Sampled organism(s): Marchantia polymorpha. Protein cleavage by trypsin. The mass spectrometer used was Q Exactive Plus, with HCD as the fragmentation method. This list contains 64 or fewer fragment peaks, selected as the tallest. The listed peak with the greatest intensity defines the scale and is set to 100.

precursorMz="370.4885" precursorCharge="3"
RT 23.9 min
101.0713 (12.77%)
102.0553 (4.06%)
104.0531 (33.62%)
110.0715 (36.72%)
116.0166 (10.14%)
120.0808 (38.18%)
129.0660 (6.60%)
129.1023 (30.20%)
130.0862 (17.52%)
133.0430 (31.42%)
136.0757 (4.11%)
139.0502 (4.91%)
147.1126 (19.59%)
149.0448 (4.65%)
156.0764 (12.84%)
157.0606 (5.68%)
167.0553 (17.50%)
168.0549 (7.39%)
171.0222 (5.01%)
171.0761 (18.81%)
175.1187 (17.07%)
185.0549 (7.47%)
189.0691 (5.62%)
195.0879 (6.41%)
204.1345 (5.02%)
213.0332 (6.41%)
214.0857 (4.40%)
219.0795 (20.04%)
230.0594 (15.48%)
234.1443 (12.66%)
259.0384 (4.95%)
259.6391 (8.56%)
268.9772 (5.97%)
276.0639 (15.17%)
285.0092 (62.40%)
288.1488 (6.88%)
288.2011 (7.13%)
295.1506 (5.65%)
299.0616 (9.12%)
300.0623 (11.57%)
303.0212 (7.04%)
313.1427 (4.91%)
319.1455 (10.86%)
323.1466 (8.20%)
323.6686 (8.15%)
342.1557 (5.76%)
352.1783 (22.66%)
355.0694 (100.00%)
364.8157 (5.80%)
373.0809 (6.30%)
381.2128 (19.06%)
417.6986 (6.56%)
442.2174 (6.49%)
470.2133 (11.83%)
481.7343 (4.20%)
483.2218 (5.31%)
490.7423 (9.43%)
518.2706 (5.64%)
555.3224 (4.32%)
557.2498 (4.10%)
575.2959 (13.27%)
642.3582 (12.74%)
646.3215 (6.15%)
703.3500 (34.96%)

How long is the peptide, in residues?
A total of 10 residues.

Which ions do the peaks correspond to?
  104.0531 immonium M
  110.0715 immonium H
  120.0808 immonium F
  129.1023 y1-H2O
  130.0862 y1-NH3
  133.0430 a1
  147.1126 y1
  234.1443 y2
  259.6391 y4²⁺
  276.0639 b2
  288.1488 y5²⁺
  323.1466 internal-GAGH
  323.6686 y6²⁺
  342.1557 internal-GHF
  352.1783 y7²⁺
  364.8157 prec-NH3³⁺
  381.2128 y3
  417.6986 y8²⁺
  518.2706 y4
  575.2959 y5
  703.3500 y7

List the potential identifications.
C[Carbamidomethyl]DMGAGHFSK
Confidence: very strong
Close rivals: n/a

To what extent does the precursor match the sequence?
Since the calculated m/z is 370.4883, the error works out to +0.6 ppm.

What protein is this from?
Prolyl endopeptidase (AXG93_1175s1110, A0A176VP96), residues 838 to 847 (other genes whose proteins hold it: 1).